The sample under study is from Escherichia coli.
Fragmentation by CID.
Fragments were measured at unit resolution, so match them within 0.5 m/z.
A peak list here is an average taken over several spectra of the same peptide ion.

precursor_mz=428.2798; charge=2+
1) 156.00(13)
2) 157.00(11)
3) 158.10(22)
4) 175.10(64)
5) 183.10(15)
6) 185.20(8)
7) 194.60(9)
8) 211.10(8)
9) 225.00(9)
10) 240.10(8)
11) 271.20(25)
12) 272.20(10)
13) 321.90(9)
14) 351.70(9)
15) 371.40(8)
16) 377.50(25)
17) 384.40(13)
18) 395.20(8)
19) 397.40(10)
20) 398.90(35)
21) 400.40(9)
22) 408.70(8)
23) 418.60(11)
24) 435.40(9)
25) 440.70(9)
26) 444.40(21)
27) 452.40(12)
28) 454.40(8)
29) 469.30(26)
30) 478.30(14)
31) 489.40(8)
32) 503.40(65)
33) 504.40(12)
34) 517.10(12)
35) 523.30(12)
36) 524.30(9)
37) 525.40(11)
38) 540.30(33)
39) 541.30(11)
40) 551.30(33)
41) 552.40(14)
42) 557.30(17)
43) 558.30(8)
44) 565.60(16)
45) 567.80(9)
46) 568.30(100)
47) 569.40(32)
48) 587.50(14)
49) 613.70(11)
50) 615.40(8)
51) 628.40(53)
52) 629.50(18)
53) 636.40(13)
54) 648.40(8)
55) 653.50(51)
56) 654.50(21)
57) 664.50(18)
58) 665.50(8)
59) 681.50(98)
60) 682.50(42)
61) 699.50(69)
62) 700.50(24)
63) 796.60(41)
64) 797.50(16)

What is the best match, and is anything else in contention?
RAALGVLR (99%)

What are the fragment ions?
y1-NH3 = 158.10, y1 = 175.10, b2-NH3 = 211.10, a3 or y2-NH3 = 271.20, b4-NH3 = 395.20, y4 = 444.40, b5 = 469.30, y5 = 557.30, y5 isotope = 558.30, b6 = 568.30, b6 isotope = 569.40, y6 = 628.40, y6 isotope = 629.50, b7-NH3 = 664.50, b7-NH3 isotope = 665.50, b7 = 681.50, b7 isotope = 682.50, y7 = 699.50, y7 isotope = 700.50

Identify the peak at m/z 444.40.
Ion y4 is the peak at m/z 444.40: the last 4 residues (GVLR), charge 1+.

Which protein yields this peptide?
Glycine--tRNA ligase beta subunit (glyS, P00961), residues 482 to 489.

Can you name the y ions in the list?
y1, y4, y5, y6 and y7.

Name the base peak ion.
Ion b6 is the peak at m/z 568.30: the first 6 residues (RAALGV), charge 1+.